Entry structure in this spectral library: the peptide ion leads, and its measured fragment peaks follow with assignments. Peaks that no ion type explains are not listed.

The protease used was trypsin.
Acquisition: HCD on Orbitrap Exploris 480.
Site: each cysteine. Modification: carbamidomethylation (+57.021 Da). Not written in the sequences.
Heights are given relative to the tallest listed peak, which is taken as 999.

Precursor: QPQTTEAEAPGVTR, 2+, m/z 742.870
733.864|999 prec-H2O++
800.424|263 y8
929.466|258 y9
529.308|244 y5
208.108|237 b2-H2O
1030.513|219 y10
600.345|201 y6
1259.619|198 y12
337.150|183 b3-NH3
729.387|158 y7
1131.561|155 y11
175.118|82 y1
438.197|62 b4-NH3
1242.597|47 y12-NH3
185.092|43 int. TT-H2O
276.166|40 y2
209.092|37 b2-NH3
512.281|33 y5-NH3
911.454|31 y9-H2O
226.118|30 b2
202.118|29 int. QT-CO
212.102|29 int. QT-H2O
938.418|27 b9-H2O
621.306|24 y12-H2O++
678.839|20 y13++
1241.607|20 y12-H2O
867.378|18 b8-H2O
230.113|18 int. QT
1012.504|17 y10-H2O
336.164|17 b3-H2O
354.178|17 b3
1113.550|16 y11-H2O
203.102|16 int. TT
539.241|15 b5-NH3
437.211|15 b4-H2O
432.255|14 y4
198.123|13 a2
667.301|12 b6-H2O
669.835|11 y13-H2O++
Confidence: 0.99

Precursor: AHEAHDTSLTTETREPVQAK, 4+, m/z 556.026
209.103|999 b2
630.333|950 y11++
331.138|839 b6++
110.071|699 immonium H
129.102|585 y1-H2O
147.113|561 y1
730.892|474 y13++ M+1
218.150|468 y2
273.624|449 b5++
464.764|447 y8++
130.086|429 y1-NH3
730.391|420 y13++
338.145|394 b3
686.875|375 y12++
381.662|370 b7++
416.172|347 b8-H2O++
181.108|325 a2
425.177|286 b8++
579.810|285 y10++
780.915|243 y14++
538.518|242 y19++++ M+1
838.927|207 y15++ M+1
372.657|195 b7-H2O++
838.428|185 y15++
409.182|182 b4
551.774|179 prec-NH3++++
329.181|172 y3-NH3
552.025|167 prec-NH3++++ M+1
538.771|162 y19++++ M+2
538.268|159 y19++++
542.330|146 y5
551.525|140 prec-H2O++++
560.589|138 b15+++
661.269|133 b6
546.241|133 b5
346.208|131 y3
840.382|127 b15++
201.123|120 y2-NH3
328.198|117 y3-H2O
604.974|112 y16+++
1158.607|107 y10
831.333|105 b8-H2O
1259.660|104 y11
Confidence: 0.99

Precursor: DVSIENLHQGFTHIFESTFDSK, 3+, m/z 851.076
187.107|999 a2
234.144|486 y2
960.429|486 y8
110.071|393 immonium H
215.102|387 b2
302.134|370 b3
284.124|312 b3-H2O
891.417|310 b8-NH3
1169.057|289 y20++
890.916|257 y15++
1069.000|244 y18++
780.043|234 y20+++ M+1
1073.510|214 y9
1004.983|177 y17++ M+1
1060.494|172 y18-NH3++
813.360|170 y7
173.128|154 int. SI-CO
129.102|138 y1-H2O
397.208|137 b4-H2O
684.318|136 y6
1515.701|133 y13
1004.481|124 y17++
779.709|122 y20+++
1059.995|120 y18-H2O++
739.854|105 b13++
147.113|98 y1
496.237|92 y4
201.123|91 int. SI
1125.542|87 y19++
349.171|87 y3
120.081|84 immonium F
995.969|76 y17-NH3++
947.458|74 y16++
1341.642|74 b12
597.288|73 y5
813.874|69 y14-NH3++
730.848|69 b13-H2O++
1311.624|66 y11
1211.578|63 y10 M+1
216.134|63 y2-H2O
1159.542|61 b20++
605.790|58 y10++
266.125|58 int. HQ
1210.574|57 y10
1626.751|56 y14-NH3
771.386|56 b7
444.208|55 int. SIEN
1324.631|55 b12-H2O M+1
1643.756|50 y14
1240.603|49 b11
1323.630|47 b12-H2O
330.166|46 int. SIE
357.176|46 int. IEN
415.216|45 b4
Confidence: 0.99

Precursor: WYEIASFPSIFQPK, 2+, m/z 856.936
322.154|999 a2
816.460|933 y7
1121.596|744 y10
479.191|695 b3
350.149|574 b2
1050.560|571 y9
159.091|515 immonium W
244.165|442 y2
1363.723|340 y12
963.527|314 y8
1234.680|306 y11
573.302|303 int. PSIFQ
519.292|229 y4
293.113|213 int. YE
120.081|165 immonium F
355.196|165 y3-NH3
136.075|140 immonium Y
354.213|120 y3-H2O
185.092|112 int. PS
406.198|108 int. YEI
298.175|103 int. PSI
372.224|99 y3
445.242|86 int. FPSI
280.165|83 int. PSI-H2O
663.312|82 b5
215.139|79 int. EI-CO
129.102|70 y1-H2O
632.377|63 y5
243.133|63 int. EI
592.274|58 b4
276.134|58 int. FQ
1526.791|57 y13
226.155|54 y2-H2O
477.234|53 int. YEIA
147.112|53 y1
564.279|52 a4
Confidence: 0.99

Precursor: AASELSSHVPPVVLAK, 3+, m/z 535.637
723.475|999 y7
115.086|713 a2
143.081|504 b2
731.915|245 y14++
110.071|193 immonium H
147.112|189 y1
362.241|185 y7++
218.149|175 y2
129.102|174 y1-H2O
217.081|157 int. SE
393.248|146 int. VPPV
626.422|125 y6
822.542|117 y8
623.878|112 y12++
506.332|103 int. PPVVL
331.233|100 y3
312.129|86 int. SSH
189.087|83 int. SE-CO
130.086|80 y1-NH3
577.369|72 int. PPVVLA
567.339|70 y11++
324.166|65 int. SHV
294.181|63 int. VPP
230.113|58 b3
430.301|57 y4
411.198|52 int. SSHV
480.308|51 y9++
237.134|45 int. HV
225.098|42 int. SH
197.128|41 int. VP
959.604|39 y9
425.214|39 int. LSSH
1046.630|38 y10
688.905|36 y13++ M+1
688.400|36 y13++
209.139|36 int. HV-CO
199.071|35 int. SE-H2O
722.911|30 y14-H2O++
Confidence: 0.99